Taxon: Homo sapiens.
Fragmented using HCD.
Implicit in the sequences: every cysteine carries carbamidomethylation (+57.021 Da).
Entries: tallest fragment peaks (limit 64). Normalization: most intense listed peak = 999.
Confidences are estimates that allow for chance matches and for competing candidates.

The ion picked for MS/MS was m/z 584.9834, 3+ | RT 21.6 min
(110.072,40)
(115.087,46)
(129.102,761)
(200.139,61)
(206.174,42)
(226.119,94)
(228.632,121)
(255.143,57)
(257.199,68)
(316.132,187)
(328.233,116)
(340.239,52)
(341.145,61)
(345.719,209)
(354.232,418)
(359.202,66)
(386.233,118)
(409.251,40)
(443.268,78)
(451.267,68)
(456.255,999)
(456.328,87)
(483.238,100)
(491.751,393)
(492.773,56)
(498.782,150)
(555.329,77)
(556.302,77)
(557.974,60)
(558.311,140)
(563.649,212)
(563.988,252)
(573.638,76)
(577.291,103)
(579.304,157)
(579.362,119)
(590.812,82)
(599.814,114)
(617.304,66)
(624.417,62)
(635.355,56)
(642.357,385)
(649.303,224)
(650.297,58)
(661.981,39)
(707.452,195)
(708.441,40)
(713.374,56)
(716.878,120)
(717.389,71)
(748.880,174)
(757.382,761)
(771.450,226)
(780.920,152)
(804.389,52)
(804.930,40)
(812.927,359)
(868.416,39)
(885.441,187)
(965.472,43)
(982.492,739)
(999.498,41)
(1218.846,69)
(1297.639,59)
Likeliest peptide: KKAKPAM[+15.9949]PQDSVPSPR
Probability: 99%
Modifications: oxidation on M7 | Theoretical neutral mass: 1751.9352 Da | Matched intensity: 76% | Protein match: ATP-citrate synthase (ACLY, P53396) | Precursor neutral mass: 1751.928 Da
Fragment matches:
359.20: y3
456.26: y4
228.63: y4(2+)
555.33: y5
642.36: y6
757.38: y7
885.44: y8
982.49: y9
491.75: y9(2+)
748.88: y14(2+)
812.93: y15(2+)
257.20: b2
129.10: b2(2+)
328.23: b3
456.33: b4
624.42: b6
771.45: b7
386.23: b7(2+)
498.78: b9(2+)
556.30: b10(2+)
599.81: b11(2+)
255.14: y2-17
868.42: y8-17
965.47: y9-17
483.24: y9-17(2+)
716.88: y14-64(2+)
707.45: b7-64
590.81: b11-18(2+)
780.92: b15-18(2+)
563.65: parent-64(3+)
579.30: parent-17(3+)
200.14: KA internal
226.12: PQ internal
316.13: PAM[+15.9949] internal
341.15: PQD internal
563.99: parent-64(3+)+i